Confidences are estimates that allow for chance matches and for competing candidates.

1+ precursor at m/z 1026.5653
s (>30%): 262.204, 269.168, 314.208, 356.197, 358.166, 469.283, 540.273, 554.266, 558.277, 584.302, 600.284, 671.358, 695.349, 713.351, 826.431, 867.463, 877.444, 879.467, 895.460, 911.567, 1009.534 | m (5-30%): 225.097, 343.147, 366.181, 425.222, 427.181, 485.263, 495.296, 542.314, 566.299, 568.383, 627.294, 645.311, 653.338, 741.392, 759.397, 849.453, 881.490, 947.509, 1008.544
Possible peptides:
* SLLEDLSHI [0.98]
PTMs: none
Formula: C45H75N11O16
Calculated mass: 1025.5393 Da
Precursor mass error: +18.2 ppm
Matched intensity: 67%
Cleavages seen: 7 of 8
Protein match: SERTA domain-containing protein 1 (SERTAD1, Q9UHV2)
Protein positions: 117-125
Order not shown by the fragments: S1-L2
Ions assigned: [(225.097, "internal SH"), (269.168, "y2"), (314.208, "b3"), (356.197, "y3"), (358.166, "internal LED"), (469.283, "y4"), (540.273, "b5-H2O"), (558.277, "b5"), (566.299, "y5-H2O"), (584.302, "y5"), (653.338, "b6-H2O"), (671.358, "b6"), (695.349, "y6-H2O"), (713.351, "y6"), (826.431, "y7"), (867.463, "a8"), (877.444, "b8-H2O"), (895.460, "b8"), (1008.544, "prec-H2O"), (1009.534, "prec-NH3")]

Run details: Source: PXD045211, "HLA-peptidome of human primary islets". Origin (species): Homo sapiens. Protease: none. The peptides were measured on timsTOF SCP.